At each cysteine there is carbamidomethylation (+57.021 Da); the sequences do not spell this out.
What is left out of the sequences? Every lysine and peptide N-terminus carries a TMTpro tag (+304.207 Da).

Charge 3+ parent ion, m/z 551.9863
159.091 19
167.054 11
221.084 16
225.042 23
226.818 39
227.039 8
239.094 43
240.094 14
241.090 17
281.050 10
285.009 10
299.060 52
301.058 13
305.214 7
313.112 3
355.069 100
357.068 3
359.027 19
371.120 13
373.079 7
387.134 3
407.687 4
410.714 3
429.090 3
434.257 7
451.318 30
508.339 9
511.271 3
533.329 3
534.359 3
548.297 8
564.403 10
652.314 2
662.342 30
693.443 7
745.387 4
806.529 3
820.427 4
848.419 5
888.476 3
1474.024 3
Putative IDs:
- ENNWLEIK [99%]
Precursor error: -0.7 ppm
Bonds covered: 7 of 7
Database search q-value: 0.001
Organism: Bdellovibrio bacteriovorus
Residues the ladder does not order: none
Identified fragments:
159.091 19 immonium W
167.054 11 unassigned
221.084 16 unassigned
225.042 23 unassigned
226.818 39 unassigned
227.039 8 unassigned
239.094 43 unassigned
240.094 14 unassigned
241.090 17 unassigned
281.050 10 unassigned
285.009 10 unassigned
299.060 52 unassigned
301.058 13 unassigned
305.214 7 intact tag
313.112 3 unassigned
355.069 100 unassigned
357.068 3 unassigned
359.027 19 unassigned
371.120 13 unassigned
373.079 7 unassigned
387.134 3 unassigned
407.687 4 unassigned
410.714 3 unassigned
429.090 3 unassigned
434.257 7 b(1)+
451.318 30 y(1)+
508.339 9 unassigned
511.271 3 unassigned
533.329 3 unassigned
534.359 3 unassigned
548.297 8 b(2)+
564.403 10 y(2)+
652.314 2 unassigned
662.342 30 b(3)+
693.443 7 y(3)+
745.387 4 unassigned
806.529 3 y(4)+
820.427 4 a(4)+
848.419 5 b(4)+
888.476 3 unassigned
1474.024 3 unassigned

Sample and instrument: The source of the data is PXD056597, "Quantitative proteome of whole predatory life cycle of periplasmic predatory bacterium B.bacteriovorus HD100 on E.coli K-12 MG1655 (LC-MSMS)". The sample was prepared from Bdellovibrio bacteriovorus HD100. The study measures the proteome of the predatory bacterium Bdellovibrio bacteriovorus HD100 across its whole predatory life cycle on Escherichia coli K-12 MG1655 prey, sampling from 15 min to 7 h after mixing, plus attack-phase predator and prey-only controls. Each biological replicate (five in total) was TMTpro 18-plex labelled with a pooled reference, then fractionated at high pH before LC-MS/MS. Recorded for this sample: strain: HD100 and K-12 MG1655; material: cell pellet; genotype: wild type; medium: Ca/HEPES buffer. The protease here was trypsin. The instrument was Orbitrap Fusion Lumos.